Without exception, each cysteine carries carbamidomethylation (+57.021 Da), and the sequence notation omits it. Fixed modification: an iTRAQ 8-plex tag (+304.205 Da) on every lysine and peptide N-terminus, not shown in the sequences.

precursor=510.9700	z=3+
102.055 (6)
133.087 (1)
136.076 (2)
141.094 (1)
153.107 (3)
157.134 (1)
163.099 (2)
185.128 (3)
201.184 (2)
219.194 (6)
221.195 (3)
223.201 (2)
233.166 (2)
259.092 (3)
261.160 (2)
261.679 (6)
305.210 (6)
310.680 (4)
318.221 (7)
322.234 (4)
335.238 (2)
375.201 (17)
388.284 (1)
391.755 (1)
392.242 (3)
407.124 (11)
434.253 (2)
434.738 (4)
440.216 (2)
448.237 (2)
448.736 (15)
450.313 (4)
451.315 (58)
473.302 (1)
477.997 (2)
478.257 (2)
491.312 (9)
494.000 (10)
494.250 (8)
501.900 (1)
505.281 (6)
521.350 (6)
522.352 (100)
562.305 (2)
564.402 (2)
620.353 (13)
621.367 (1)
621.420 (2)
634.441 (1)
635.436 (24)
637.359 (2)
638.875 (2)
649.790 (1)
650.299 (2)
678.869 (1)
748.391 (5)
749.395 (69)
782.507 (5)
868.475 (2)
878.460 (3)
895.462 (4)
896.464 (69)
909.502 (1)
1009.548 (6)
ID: SVEEFLAK
Conf.: 99%
Mods: only the fixed ones | Chemical formula: C56[13C]14H115N15[15N]2O20 | Theoretical neutral mass: 1529.8915 Da | Bond coverage: 7 of 7 | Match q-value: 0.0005 | From protein: Trafficking protein particle complex subunit (PTTT1_LOCUS31367, A0A8J9TQN1) | Protein positions: 63-70 | Species: Phaeodactylum tricornutum | Precursor neutral mass: 1529.888 Da | Order not shown by the fragments: none
Identified fragments:
y1 451.315
y2 522.352
y2^2+ 261.679
y3 635.436
y3^2+ 318.221
y4 782.507
y4^2+ 391.755
b1 392.242
b2 491.312
b3 620.353
b4 749.395
b5 896.464
b6 1009.548
b2-H2O 473.302
b5-H2O 878.460
internal LA-CO 157.134
internal LA 185.128
internal FL-CO 233.166
internal EE 259.092
internal FL 261.160
immonium E 102.055
cleaved tag 305.210

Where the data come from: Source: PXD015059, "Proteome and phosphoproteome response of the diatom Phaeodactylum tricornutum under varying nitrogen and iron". The sample comes from Phaeodactylum tricornutum. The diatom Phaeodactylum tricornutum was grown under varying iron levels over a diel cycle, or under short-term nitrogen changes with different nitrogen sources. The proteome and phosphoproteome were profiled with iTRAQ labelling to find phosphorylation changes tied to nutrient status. The sample: material: cells. The proteins had been digested by trypsin. Recorded on LTQ Orbitrap Velos.